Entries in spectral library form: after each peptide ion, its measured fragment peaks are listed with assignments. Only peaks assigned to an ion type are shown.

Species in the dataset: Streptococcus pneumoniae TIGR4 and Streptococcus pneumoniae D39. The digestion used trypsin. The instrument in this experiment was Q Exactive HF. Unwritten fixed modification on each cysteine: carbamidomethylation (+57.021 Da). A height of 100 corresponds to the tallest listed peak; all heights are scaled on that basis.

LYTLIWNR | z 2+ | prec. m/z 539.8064
86.097/80 imm(L/I) | 136.076/100 imm(Y) | 249.158/88 a2 | 277.157/22 b2 | 360.191/23 b3-H2O | 458.208/20 y3-NH3 | 475.240/29 y3 | 588.318/37 y4 |
701.409/20 y5 | 802.445/50 y6
Chance of being right: 99%

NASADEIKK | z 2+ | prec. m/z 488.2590
84.081/11 imm(K-NH3) | 86.097/10 imm(L/I) | 87.056/14 a1 | 88.040/24 imm(D) | 129.101/43 y1-H2O | 130.087/15 y1-NH3 | 131.082/8 internal AS-CO | 141.066/34 internal AS-H2O |
147.113/23 y1 | 158.092/100 a2 | 159.075/10 internal AS | 169.059/7 b2-NH3 | 186.087/42 b2 | 242.189/7 internal IK | 245.076/13 internal DE | 255.108/9 b3-H2O |
257.196/6 y2-H2O | 274.101/7 internal SAD | 275.208/27 y2 | 316.116/5 internal ADE | 388.289/6 y3 | 395.720/6 y7++ | 429.198/5 internal ADEI | 632.354/9 y5 |
703.408/6 y6 | 790.431/24 y7
Chance of being right: 99%

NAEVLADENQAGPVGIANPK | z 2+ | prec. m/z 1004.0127
169.062/30 b2-NH3 | 186.086/94 b2 | 244.165/60 y2 | 315.133/100 b3 | 358.205/41 y3 | 414.200/44 b4 | 599.354/40 y6 | 795.480/30 y8 |
852.499/76 y9 | 923.527/36 y10 | 1165.617/22 y12
Chance of being right: 99%

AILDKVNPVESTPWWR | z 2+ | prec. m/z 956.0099
157.134/38 a2 | 175.120/16 y1 | 185.129/38 b2 | 244.129/30 internal DK | 413.236/9 b4 | 456.282/18 internal LDKV | 622.391/29 b6-H2O | 640.395/33 b6 |
644.328/29 y4 | 832.413/18 y6 | 961.457/21 y7 | 1157.573/100 y9 | 1271.613/77 y10
Chance of being right: 99%